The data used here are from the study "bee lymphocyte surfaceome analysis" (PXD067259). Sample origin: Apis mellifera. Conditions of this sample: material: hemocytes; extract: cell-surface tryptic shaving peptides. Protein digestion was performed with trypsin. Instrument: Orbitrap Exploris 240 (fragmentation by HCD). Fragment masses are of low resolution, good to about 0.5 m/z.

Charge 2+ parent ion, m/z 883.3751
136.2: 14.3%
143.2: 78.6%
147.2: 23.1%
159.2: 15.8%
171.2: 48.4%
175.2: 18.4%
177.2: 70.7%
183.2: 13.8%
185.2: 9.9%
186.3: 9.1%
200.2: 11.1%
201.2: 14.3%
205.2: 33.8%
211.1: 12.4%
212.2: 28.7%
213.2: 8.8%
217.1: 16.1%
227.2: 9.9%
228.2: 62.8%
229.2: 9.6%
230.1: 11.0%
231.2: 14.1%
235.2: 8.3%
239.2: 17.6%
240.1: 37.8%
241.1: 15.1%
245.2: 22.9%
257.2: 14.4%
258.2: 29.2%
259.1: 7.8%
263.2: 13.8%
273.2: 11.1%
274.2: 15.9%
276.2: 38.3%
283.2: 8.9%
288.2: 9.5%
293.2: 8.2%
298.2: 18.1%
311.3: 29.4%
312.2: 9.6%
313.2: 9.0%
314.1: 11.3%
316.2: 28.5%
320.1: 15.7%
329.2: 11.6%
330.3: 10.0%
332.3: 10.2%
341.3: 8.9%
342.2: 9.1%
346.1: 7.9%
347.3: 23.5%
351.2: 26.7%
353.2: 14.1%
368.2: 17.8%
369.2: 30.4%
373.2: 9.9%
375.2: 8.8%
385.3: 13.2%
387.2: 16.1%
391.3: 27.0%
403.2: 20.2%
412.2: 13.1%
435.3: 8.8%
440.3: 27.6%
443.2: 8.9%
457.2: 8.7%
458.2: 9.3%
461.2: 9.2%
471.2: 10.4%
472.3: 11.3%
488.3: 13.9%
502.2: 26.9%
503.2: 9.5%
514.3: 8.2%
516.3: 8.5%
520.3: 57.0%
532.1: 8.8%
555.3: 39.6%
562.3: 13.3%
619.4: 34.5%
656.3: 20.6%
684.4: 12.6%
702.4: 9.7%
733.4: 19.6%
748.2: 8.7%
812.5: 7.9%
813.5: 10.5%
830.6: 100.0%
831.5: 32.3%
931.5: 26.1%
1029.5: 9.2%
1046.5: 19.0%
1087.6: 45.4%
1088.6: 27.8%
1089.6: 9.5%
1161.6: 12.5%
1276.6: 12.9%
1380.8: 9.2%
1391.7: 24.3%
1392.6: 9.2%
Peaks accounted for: y1 +K at 147.2, y2 +E at 276.2, y3 +D at 391.3, y4 +E at 520.3, y5 +V at 619.4, y6 +N at 733.4, y7 +P at 830.6, y8 +T at 931.5, y9 +D at 1046.5, y10 +D at 1161.6, y11 +D at 1276.6, y12 +D at 1391.7, b2 +GL at 171.2, b3 +G at 228.2, b4 +F at 375.2, y2-H2O at 258.2, y4-H2O at 502.2, y7-H2O at 812.5, y7-NH3 at 813.5, y9-NH3 at 1029.5, b5-H2O at 472.3, b7-H2O at 702.4, a2 at 143.2, a3 at 200.2, a4 at 347.3, y4-H2O M+1 at 503.2, y7 M+1 at 831.5, y12 M+1 at 1392.6
Likeliest peptide: GLGFDDDDTPNVEDEK
Confidence: very strong, 99%
Competing matches: none
Modifications: none | Elemental formula: C73H108N18O33 | Monoisotopic mass: 1764.7326 Da | Intensity explained: 40% | Cleavages seen: 14 of 15 | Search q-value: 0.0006 | Precursor neutral mass: 1764.736 Da | Termini: one end was not made by the enzyme | Stretches of unproven order: G1-L2